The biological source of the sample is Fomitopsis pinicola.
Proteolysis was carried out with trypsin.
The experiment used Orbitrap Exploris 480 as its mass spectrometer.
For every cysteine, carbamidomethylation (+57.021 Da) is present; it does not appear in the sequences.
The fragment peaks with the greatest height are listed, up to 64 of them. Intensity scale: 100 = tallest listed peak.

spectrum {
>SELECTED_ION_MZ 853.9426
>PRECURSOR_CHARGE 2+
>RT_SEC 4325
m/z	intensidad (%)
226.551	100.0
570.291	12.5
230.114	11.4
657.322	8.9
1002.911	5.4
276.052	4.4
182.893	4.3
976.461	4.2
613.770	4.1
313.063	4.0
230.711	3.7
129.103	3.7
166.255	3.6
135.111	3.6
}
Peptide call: TQVAAFLYGVSPPDNK [probable]
PTMs: none; Calculated mass: 1705.8675 Da; Share of listed intensity explained: 23%; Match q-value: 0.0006; Observed mass: 1705.871 Da; Residues the ladder does not order: T1-Q2, V3-L7, Y8-V10, P12-K16
Assigned peaks: 129.103 y1-H2O, 230.114 b2, 570.291 y5, 657.322 y6, 976.461 y9